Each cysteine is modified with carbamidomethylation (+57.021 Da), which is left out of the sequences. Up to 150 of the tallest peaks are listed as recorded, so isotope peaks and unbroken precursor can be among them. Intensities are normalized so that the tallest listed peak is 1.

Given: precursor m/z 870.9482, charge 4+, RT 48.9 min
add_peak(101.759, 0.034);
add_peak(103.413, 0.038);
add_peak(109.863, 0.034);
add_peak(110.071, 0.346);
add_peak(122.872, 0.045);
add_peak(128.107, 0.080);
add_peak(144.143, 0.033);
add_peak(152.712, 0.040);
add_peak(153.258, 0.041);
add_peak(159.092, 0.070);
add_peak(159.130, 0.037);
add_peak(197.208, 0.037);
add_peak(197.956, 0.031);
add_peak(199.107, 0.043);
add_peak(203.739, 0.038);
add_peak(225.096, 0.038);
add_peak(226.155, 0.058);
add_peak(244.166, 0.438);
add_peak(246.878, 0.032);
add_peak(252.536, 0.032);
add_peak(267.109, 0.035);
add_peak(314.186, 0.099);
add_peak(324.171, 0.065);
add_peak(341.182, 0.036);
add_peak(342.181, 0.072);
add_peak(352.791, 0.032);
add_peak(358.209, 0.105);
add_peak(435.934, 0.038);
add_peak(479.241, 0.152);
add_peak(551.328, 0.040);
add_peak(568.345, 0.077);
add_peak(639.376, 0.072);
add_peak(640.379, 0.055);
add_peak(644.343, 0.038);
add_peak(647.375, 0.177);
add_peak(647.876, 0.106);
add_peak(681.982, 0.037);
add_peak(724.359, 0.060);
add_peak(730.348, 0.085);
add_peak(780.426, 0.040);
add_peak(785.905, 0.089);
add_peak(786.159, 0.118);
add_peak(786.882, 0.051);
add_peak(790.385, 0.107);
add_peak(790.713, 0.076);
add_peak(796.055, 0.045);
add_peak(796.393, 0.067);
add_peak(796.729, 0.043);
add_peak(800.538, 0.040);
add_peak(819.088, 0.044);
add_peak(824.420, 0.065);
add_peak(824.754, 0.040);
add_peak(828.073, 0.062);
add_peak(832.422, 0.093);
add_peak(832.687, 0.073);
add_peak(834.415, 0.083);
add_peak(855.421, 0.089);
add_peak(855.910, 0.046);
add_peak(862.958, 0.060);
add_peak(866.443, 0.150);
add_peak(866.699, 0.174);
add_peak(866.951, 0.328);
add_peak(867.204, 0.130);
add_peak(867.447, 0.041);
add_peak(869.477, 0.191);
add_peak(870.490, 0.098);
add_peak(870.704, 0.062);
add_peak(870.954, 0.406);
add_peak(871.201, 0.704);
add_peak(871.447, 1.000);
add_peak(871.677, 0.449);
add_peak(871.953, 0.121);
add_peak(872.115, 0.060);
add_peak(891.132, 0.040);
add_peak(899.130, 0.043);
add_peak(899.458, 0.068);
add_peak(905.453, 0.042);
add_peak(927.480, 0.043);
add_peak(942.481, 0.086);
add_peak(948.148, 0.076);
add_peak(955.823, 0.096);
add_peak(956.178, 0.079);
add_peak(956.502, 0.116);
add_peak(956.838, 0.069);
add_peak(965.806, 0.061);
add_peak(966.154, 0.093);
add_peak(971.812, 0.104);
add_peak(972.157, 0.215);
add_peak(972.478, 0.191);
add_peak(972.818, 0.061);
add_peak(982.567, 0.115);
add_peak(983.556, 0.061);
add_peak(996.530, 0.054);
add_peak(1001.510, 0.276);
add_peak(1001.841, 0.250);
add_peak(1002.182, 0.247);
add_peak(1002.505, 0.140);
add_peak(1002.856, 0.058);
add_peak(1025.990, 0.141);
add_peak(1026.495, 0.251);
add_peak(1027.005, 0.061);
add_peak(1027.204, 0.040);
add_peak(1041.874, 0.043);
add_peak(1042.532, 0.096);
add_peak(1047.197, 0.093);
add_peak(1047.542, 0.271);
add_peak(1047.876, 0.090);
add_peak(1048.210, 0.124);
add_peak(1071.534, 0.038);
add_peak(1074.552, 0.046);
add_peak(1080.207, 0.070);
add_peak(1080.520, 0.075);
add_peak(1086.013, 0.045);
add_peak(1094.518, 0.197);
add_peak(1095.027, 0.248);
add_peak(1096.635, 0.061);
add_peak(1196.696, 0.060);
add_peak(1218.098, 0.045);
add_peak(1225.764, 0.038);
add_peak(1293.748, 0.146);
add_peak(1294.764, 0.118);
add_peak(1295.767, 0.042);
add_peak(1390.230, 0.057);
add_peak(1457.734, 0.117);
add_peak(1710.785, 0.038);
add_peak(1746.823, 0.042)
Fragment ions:
244.166: y2
358.209: y3
568.345: y5
639.376: y6
982.567: y9
1196.696: y11
1293.748: y12
647.375: y12²⁺
780.426: y14²⁺
955.823: y25³⁺
1001.510: y26³⁺
1047.197: y27³⁺
342.181: b2
479.241: b3
1025.990: b16²⁺
1094.518: b17²⁺
796.055: b19³⁺
948.148: b23³⁺
971.812: b24³⁺
1041.874: b26³⁺
226.155: y2-H2O
341.182: y3-NH3
551.328: y5-NH3
324.171: b2-H2O
1086.013: b17-NH3²⁺
128.107: a1
314.186: a2
866.443: prec-H2O⁴⁺
866.699: prec-NH3⁴⁺
870.954: prec⁴⁺
199.107: int(PT)
267.109: int(EH)
110.071: imm H
159.092: imm W
640.379: y6+i
647.876: y12²⁺+i
796.393: b19³⁺+i
796.729: b19³⁺+2i
866.951: prec-NH3⁴⁺+i
867.204: prec-NH3⁴⁺+2i
867.447: prec-NH3⁴⁺+3i
871.201: prec⁴⁺+i
871.447: prec⁴⁺+2i
1001.841: y26³⁺+i
1002.182: y26³⁺+2i
1026.495: b16²⁺+i
1027.005: b16²⁺+2i
1095.027: b17²⁺+i
Best candidate: (+42.01)-IWHHSFYNELRVAPEEHPTLLTEAPLNPK
Probability correct: 90%
Other contenders: none
Mods: acetylation on the N-terminus
Calculated monoisotopic mass: 3479.7626 Da
Bonds covered: 13 of 28
Order taken from the database: I1-W2, S5-E15, L21-E23, P25-L26, P28-K29

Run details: The sample was obtained from Homo sapiens. Proteolysis: trypsin. Note that fragmentation was by HCD.